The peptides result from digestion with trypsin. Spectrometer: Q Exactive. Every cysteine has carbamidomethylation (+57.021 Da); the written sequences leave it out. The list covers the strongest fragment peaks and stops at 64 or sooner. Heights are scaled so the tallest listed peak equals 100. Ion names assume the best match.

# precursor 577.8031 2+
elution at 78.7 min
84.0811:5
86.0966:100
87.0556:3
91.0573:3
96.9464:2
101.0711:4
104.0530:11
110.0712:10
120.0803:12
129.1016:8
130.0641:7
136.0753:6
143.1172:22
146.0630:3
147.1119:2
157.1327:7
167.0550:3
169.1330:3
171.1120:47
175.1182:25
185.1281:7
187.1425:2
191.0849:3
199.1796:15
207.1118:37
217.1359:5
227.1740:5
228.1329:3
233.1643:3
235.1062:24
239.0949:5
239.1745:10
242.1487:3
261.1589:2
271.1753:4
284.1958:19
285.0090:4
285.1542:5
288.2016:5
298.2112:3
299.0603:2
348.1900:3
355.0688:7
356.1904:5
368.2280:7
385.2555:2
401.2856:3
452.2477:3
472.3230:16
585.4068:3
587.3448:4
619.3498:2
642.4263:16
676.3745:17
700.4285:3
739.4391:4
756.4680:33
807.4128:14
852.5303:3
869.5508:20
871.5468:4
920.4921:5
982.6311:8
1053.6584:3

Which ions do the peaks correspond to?
86.0966: L/I immonium
104.0530: M immonium
120.0803: F immonium
175.1182: y(1)
207.1118: a(2)
233.1643: int. FL-CO
235.1062: b(2)
261.1589: int. FL
271.1753: y(2)-NH3
288.2016: y(2)
348.1900: b(3)
368.2280: y(3)-NH3
385.2555: y(3)
619.3498: y(5)
676.3745: y(6)
807.4128: y(7)
920.4921: y(8)

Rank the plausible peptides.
{"SFLMGSFPLR": "99%"}
Likely also present: VALLNGLAIIR (2+), giving b(2) 171.1120, b(3) 284.1958, y(3) 401.2856, y(4) 472.3230, y(5) 585.4068, y(6) 642.4263, y(7) 756.4680, y(8) 869.5508, y(9) 982.6311